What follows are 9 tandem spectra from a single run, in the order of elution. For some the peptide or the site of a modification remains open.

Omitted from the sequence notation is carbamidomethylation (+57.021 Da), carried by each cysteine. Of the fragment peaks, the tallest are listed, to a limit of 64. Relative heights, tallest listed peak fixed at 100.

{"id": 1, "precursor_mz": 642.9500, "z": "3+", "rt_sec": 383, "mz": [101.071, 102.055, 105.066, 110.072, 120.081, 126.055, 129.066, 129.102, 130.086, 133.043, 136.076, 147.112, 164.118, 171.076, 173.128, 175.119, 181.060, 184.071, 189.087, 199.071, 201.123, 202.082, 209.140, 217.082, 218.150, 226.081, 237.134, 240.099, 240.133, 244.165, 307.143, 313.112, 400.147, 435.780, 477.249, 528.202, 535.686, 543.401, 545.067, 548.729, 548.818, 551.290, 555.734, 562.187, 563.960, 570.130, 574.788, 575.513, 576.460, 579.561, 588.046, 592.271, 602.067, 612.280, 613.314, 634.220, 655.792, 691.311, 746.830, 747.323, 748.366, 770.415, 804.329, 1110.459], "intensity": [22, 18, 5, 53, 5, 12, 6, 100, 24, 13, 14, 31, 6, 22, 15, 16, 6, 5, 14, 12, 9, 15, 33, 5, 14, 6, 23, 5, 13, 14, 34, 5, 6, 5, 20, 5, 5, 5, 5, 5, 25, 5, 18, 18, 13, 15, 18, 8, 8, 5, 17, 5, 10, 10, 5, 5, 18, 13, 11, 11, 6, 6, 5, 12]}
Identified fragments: y(1) = 147.11, y(2) = 307.14, y(4) = 477.25, y(5) = 592.27, y(6) = 748.37, y(9) = 1110.46, y(9) 2+ = 555.73, y(10) 2+ = 612.28, y(11) 2+ = 655.79, y(12) 2+ = 691.31, b(2) = 217.08, y(1)-H2O = 129.10, y(1)-NH3 = 130.09, y(13)-NH3 2+ = 746.83, b(2)-H2O = 199.07, b(4)-H2O = 400.15, b(5)-H2O = 528.20, a(1) = 102.06, a(2) = 189.09, immonium Q = 101.07, immonium C(cam) = 133.04
Sequence: ESSNQASLSCDRN[+0.9840]GICK [confident]
Precursor mass error: +3.9 ppm | Cleavages seen: 10 of 16

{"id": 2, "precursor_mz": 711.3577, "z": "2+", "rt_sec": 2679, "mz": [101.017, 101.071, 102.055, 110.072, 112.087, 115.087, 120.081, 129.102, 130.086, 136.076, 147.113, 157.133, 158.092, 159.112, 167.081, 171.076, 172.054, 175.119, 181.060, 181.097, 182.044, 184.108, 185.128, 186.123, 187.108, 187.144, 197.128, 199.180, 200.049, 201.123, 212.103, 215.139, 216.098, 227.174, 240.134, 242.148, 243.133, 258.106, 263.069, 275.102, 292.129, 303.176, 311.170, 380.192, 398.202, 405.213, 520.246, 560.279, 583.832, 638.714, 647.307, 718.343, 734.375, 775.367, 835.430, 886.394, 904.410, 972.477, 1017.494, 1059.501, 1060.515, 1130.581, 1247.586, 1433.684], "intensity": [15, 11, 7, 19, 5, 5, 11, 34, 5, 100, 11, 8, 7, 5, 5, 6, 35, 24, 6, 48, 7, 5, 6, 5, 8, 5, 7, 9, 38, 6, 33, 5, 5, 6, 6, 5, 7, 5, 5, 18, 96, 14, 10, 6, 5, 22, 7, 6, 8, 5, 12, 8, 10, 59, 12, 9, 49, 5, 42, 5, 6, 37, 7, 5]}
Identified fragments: y(1) = 175.12, y(2) = 303.18, y(4) = 560.28, y(5) = 647.31, y(6) = 718.34, y(7) = 775.37, y(8) = 904.41, y(9) = 1017.49, y(10) = 1130.58, b(2) = 292.13, b(3) = 405.21, b(11) = 1247.59, y(1)-NH3 = 158.09, y(8)-H2O = 886.39, b(2)-NH3 = 275.10, b(9)-H2O = 972.48, internal-LL-CO = 199.18, internal-LE-CO = 215.14, internal-SQ = 216.10, internal-LL = 227.17, internal-QL = 242.15, internal-LE = 243.13, internal-QE = 258.11, immonium Q = 101.07, immonium E = 102.06, immonium R-NH3 = 112.09, immonium Y = 136.08
Sequence: YQLLEGASQEQR [confident]
Precursor mass error: +4.4 ppm | Cleavages seen: 9 of 11

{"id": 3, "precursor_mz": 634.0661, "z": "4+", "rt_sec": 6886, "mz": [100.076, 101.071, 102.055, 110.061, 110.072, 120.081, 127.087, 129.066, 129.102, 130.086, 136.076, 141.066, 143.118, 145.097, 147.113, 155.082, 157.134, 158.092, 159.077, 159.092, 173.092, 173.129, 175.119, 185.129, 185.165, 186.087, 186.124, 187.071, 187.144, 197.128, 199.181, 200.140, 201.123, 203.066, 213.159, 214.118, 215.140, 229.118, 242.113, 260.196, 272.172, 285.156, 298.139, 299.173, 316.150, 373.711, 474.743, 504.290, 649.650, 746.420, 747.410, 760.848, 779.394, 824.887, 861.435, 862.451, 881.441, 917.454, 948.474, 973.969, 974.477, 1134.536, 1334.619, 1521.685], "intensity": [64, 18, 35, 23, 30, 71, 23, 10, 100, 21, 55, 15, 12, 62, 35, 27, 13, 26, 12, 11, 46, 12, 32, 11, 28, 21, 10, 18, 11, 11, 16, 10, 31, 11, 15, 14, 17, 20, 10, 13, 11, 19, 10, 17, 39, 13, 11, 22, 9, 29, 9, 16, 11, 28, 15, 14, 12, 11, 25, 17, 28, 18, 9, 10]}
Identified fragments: y(1) = 147.11, y(4) = 504.29, y(6) = 746.42, y(6) 2+ = 373.71, y(7) = 861.44, y(8) = 948.47, y(8) 2+ = 474.74, y(10) = 1134.54, y(12) = 1334.62, y(14) 2+ = 760.85, y(15) 2+ = 824.89, y(16) 2+ = 881.44, y(18) 2+ = 973.97, y(18) 3+ = 649.65, b(2) = 173.09, y(1)-H2O = 129.10, y(1)-NH3 = 130.09, b(2)-H2O = 155.08, b(3)-H2O = 242.11, a(2) = 145.10, internal-VNA = 285.16, internal-SDL-H2O = 298.14, internal-NAI = 299.17, internal-SDL = 316.15, immonium E = 102.06, y(18) 2+ iso1 = 974.48
Sequence: ATSDLVNAIKADAEGESDLENSRK [confident]
Precursor mass error: +1.9 ppm | Cleavages seen: 12 of 23

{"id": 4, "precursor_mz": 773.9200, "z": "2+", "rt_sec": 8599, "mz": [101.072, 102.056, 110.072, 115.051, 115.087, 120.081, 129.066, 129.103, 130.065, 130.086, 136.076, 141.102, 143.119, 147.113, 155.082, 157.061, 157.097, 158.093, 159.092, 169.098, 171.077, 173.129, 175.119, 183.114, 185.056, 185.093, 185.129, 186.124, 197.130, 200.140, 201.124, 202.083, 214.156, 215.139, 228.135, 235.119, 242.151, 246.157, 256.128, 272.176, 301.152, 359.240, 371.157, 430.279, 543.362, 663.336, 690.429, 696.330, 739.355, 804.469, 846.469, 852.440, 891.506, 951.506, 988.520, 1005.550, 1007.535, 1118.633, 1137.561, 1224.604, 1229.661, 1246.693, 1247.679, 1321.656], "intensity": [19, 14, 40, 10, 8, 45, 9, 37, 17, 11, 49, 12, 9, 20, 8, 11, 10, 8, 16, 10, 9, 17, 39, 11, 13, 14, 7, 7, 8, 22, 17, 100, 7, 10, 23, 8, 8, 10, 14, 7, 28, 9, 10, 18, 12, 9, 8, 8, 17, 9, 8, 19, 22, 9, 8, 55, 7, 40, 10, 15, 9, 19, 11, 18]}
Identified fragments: y(1) = 175.12, y(2) = 246.16, y(3) = 359.24, y(4) = 430.28, y(5) = 543.36, y(6) = 690.43, y(7) = 804.47, y(8) = 891.51, y(9) = 1005.55, y(10) = 1118.63, y(11) = 1246.69, b(2) = 202.08, b(3) = 301.15, y(1)-NH3 = 158.09, y(9)-NH3 = 988.52, y(11)-NH3 = 1229.66, b(2)-NH3 = 185.06, internal-LA = 185.13, internal-VQ-CO = 200.14, internal-QL-CO = 214.16, internal-VQ = 228.14, internal-QL = 242.15, immonium Q = 101.07, immonium F = 120.08
Sequence: SNVQLNSNFLALAR [confident]
Precursor mass error: -0.6 ppm | Cleavages seen: 12 of 13

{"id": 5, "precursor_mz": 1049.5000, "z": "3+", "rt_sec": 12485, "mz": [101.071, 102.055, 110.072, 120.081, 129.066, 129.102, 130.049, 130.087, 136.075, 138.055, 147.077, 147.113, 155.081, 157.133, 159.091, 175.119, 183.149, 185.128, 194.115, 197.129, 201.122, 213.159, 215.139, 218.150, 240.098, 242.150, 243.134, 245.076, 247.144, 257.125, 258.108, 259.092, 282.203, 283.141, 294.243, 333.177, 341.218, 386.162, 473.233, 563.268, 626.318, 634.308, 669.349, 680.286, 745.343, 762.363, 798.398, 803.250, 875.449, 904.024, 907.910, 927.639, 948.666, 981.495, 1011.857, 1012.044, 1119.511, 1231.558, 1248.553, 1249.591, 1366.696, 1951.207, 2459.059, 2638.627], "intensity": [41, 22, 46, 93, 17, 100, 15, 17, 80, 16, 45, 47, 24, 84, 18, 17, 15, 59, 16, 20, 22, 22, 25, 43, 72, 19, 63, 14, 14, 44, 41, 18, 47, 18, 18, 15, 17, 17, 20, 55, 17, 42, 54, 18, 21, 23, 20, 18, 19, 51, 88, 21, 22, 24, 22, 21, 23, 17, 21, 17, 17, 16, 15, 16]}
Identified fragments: y(1) = 147.11, y(2) = 218.15, y(3) = 333.18, y(5) = 563.27, y(6) = 634.31, y(7) = 762.36, y(8) = 875.45, y(10) = 1119.51, y(11) = 1248.55, y(1)-H2O = 129.10, y(1)-NH3 = 130.09, y(2)-NH3 = 201.12, y(7)-NH3 = 745.34, immonium Q = 101.07, immonium E = 102.06
Sequence: [+42.0106]-LEQQVEEMRTQLEELEDELQATEDAK [probable]
Precursor mass error: +5.5 ppm | Cleavages seen: 9 of 25

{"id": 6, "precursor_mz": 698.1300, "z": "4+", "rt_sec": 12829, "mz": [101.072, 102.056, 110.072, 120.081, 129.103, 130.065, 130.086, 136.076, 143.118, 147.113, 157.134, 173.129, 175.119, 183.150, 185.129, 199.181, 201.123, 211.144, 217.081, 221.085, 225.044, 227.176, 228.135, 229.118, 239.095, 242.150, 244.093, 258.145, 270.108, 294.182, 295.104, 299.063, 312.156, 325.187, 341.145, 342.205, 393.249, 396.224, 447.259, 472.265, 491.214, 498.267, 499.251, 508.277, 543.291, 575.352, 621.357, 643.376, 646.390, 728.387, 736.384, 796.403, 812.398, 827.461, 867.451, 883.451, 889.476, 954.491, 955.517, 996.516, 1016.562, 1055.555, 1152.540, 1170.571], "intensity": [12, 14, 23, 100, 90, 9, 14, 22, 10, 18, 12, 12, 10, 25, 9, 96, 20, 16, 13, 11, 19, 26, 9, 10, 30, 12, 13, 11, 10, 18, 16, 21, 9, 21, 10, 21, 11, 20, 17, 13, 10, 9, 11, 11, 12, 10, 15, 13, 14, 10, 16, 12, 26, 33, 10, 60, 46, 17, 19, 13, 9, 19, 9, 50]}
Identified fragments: y(1) = 147.11, y(2) = 294.18, y(3) = 393.25, y(4) = 508.28, y(5) = 621.36, y(6) = 736.38, y(7) = 883.45, y(8) = 954.49, y(9) = 1055.56, y(10) = 1170.57, b(8) = 996.52, y(1)-H2O = 129.10, y(1)-NH3 = 130.09, y(10)-H2O = 1152.54, b(2)-NH3 = 270.11, b(4)-H2O = 498.27, b(4)-NH3 = 499.25, internal-FDLD = 491.21, immonium Q = 101.07, immonium E = 102.06, immonium H = 110.07, immonium F = 120.08
Sequence: [+43.0058]-N[+0.9840]KKTHLTELQRLLDTAFDLDVFK [possible] or [+43.0058]-NKKTHLTELQRLLDTAFDLDVFK as its M+1 isotope [unlikely]
The extra dalton could be deamidation or an isotope peak.

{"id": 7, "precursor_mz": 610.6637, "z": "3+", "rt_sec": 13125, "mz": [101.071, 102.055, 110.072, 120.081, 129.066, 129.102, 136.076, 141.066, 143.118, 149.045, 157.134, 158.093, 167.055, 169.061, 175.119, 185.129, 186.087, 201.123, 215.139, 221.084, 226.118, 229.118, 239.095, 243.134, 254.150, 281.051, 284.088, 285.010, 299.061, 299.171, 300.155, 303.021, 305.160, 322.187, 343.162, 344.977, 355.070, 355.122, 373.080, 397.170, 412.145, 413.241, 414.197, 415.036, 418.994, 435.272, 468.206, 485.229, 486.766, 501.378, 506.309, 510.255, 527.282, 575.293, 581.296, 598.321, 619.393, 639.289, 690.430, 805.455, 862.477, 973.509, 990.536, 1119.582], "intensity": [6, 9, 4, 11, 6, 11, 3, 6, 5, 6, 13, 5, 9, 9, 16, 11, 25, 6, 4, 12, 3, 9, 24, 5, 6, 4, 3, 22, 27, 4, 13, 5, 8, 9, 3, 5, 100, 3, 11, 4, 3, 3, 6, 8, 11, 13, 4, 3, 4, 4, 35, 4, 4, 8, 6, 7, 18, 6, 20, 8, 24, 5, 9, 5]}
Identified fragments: y(1) = 175.12, y(2) = 322.19, y(3) = 435.27, y(4) = 506.31, y(5) = 619.39, y(6) = 690.43, y(7) = 805.46, y(8) = 862.48, y(9) = 990.54, y(10) = 1119.58, b(2) = 186.09, b(3) = 299.17, b(4) = 414.20, b(5) = 527.28, b(6) = 598.32, y(2)-NH3 = 305.16, y(9)-NH3 = 973.51, y(9)-H2O 2+ = 486.77, b(2)-NH3 = 169.06, b(4)-NH3 = 397.17, b(5)-NH3 = 510.26, b(6)-NH3 = 581.30, a(2) = 158.09, internal-DLA = 300.16, internal-NID = 343.16, internal-IDLA = 413.24, immonium Q = 101.07, immonium E = 102.06, immonium F = 120.08
Sequence: ANIDLALEQGDALALFR [confident]
Precursor mass error: +0.5 ppm | Cleavages seen: 15 of 16

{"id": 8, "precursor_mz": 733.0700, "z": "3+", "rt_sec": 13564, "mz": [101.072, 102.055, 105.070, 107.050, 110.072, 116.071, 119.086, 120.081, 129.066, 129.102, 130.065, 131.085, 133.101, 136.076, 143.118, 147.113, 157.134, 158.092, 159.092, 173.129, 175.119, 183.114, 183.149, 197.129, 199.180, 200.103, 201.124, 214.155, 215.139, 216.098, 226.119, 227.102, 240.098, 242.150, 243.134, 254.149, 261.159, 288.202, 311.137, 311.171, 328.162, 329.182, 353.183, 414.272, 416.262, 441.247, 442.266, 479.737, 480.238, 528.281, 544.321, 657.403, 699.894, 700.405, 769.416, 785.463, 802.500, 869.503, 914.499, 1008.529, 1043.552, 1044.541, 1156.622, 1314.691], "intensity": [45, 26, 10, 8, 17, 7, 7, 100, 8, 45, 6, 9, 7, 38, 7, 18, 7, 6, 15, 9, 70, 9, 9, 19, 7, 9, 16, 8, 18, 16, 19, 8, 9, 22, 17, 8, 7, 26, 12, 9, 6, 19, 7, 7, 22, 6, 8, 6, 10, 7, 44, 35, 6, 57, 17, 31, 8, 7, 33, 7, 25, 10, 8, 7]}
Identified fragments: y(1) = 175.12, y(2) = 288.20, y(3) = 416.26, y(4) = 544.32, y(5) = 657.40, y(6) = 785.46, y(7) = 914.50, y(8) = 1043.55, y(9) = 1156.62, y(11) = 1314.69, b(2) = 201.12, b(3) = 329.18, b(4) = 442.27, b(7) = 769.42, y(1)-NH3 = 158.09, b(2)-H2O = 183.11, b(3)-H2O = 311.17, a(2) = 173.13, a(4) = 414.27, internal-QAQ = 328.16, internal-QIQA = 441.25, immonium Q = 101.07, immonium E = 102.06
Sequence: LSQIQAQISALEEQLQQIR as its M+1 isotope [probable]
Cleavages seen: 14 of 18

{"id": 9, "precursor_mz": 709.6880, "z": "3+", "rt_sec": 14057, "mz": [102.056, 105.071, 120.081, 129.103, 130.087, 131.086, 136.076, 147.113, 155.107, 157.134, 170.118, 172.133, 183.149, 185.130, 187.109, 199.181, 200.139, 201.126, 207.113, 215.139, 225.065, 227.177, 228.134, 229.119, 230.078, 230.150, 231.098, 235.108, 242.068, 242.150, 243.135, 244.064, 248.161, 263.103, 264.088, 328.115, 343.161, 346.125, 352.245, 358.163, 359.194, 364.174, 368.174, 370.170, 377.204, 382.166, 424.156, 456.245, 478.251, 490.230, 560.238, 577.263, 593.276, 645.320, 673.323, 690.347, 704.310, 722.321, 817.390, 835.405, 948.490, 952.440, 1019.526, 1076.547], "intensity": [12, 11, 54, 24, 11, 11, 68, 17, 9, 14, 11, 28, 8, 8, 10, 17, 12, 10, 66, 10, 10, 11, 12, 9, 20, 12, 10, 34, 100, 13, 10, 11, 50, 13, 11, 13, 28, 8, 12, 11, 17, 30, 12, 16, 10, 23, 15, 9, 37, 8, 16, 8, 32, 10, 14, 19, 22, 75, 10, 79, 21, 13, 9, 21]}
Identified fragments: y(1) = 147.11, y(2) = 248.16, y(3) = 377.20, y(4) = 478.25, y(5) = 593.28, y(6) = 722.32, y(7) = 835.41, y(8) = 948.49, y(9) = 1019.53, y(10) = 1076.55, b(2) = 235.11, b(5) = 577.26, b(6) = 690.35, b(8) = 952.44, y(1)-H2O = 129.10, y(1)-NH3 = 130.09, y(2)-H2O = 230.15, y(3)-H2O = 359.19, y(6)-H2O = 704.31, y(7)-H2O = 817.39, b(5)-NH3 = 560.24, b(6)-NH3 = 673.32, a(2) = 207.11, internal-AL-CO = 157.13, internal-AL = 185.13, internal-LL-CO = 199.18, internal-NI-CO = 200.14, internal-LD-CO = 201.13, internal-LE-CO = 215.14, internal-LL = 227.18, internal-NI = 228.13, internal-LD = 229.12, internal-DN = 230.08, internal-TE = 231.10, internal-GAL = 242.15, internal-LE = 243.14, internal-FD = 263.10, internal-EDT-H2O = 328.12, internal-LDN = 343.16, internal-EDT = 346.13, internal-LED = 358.16, internal-LDNI = 456.25, internal-DNIF = 490.23, immonium E = 102.06, immonium F = 120.08, immonium Y = 136.08
Sequence: AYLDNIFDVGALLEDTETK [confident]
Precursor mass error: +0.1 ppm | Cleavages seen: 14 of 18

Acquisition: The biological material was derived from Homo sapiens. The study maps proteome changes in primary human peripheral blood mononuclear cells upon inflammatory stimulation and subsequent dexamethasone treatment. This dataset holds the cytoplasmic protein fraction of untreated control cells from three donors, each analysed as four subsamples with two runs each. Experimental condition: material: peripheral blood mononuclear cells; treatment: untreated control; extract: cytoplasmic proteins; method: LC-MS/MS, Q Exactive. Method used for fragmentation: HCD.